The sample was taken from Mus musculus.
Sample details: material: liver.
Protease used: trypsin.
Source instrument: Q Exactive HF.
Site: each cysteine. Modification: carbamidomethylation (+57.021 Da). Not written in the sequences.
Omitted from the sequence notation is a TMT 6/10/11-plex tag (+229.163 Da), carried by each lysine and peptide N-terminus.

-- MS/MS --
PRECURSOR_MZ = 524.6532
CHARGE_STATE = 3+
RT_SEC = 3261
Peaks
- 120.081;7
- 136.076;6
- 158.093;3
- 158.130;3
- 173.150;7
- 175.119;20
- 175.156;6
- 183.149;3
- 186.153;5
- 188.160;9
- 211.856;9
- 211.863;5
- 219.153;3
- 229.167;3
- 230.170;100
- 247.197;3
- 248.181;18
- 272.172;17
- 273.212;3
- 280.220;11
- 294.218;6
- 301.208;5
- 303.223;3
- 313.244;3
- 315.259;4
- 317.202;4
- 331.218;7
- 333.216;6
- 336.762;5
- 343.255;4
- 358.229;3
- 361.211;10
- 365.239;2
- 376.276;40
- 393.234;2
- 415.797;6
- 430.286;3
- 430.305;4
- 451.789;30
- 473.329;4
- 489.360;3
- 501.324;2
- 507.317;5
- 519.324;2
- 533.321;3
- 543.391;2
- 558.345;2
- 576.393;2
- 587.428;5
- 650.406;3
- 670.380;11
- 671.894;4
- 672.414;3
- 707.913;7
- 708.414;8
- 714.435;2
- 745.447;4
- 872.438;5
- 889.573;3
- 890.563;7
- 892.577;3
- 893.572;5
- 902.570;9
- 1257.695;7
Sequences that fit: {"KISDYMK": "confident, 99%"}
Chemical formula: C63[13C]12H125N12[15N]3O18S; Theoretical neutral mass: 1570.9361 Da; Bonds covered: 5 of 6; Neutral mass: 1570.938 Da
Ion assignments: immonium Y 136.076; tag ion 230.170; b1++ 294.218; y1+ 376.276; b4++ 451.789; y2+ 507.317; b5++ 533.321; b1+ 587.428; y3+ 670.380; y5+ 872.438; b4+ 902.570